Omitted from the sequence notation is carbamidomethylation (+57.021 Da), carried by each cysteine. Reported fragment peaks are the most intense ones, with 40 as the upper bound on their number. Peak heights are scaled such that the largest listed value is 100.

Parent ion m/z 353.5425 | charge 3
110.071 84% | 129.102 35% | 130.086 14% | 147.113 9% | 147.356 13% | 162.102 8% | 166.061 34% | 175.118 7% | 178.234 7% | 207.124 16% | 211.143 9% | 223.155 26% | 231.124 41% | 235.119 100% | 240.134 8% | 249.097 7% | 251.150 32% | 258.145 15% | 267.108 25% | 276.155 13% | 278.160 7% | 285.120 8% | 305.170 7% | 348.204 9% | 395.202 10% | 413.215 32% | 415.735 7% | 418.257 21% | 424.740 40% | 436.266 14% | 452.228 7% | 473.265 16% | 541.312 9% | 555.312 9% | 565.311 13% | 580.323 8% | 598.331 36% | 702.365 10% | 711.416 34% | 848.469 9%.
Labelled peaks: 147.113 is y1, 276.155 is y2, 413.215 is y3, 541.312 is y4, 598.331 is y5, 711.416 is y6, 848.469 is y7, 424.740 is y7^2, 473.265 is y8^2, 211.143 is b2, 348.204 is b3, 129.102 is y1-H2O, 130.086 is y1-NH3, 258.145 is y2-H2O, 395.202 is y3-H2O, 580.323 is y5-H2O, 415.735 is y7-H2O^2, 207.124 is PH-CO internal, 223.155 is HL-CO internal, 235.119 is PH internal, 249.097 is HE-H2O internal, 251.150 is HL internal, 267.108 is HE internal, 436.266 is HLGK internal, 452.228 is GKHE internal, 110.071 is imm H
Candidate peptides:
1. LPHLGKHEK (99%)
Monoisotopic mass: 1057.6033 Da | Explained intensity: 76% | Backbone bonds with an ion: 8 of 8 | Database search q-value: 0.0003 | Taxon: Mus musculus | Order taken from the database: none

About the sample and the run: The sample originates from Mus musculus. Experimental condition: strain: C57; material: sensorimotor cortex homogenate; treatment: alpha-synuclein preformed fibrils; time: 3 months post-injection; extract: phosphopeptide enrichment (PolyMAC). Proteolysis was carried out with trypsin. The fragmentation method was HCD, and the measurements were made on Orbitrap Fusion Lumos.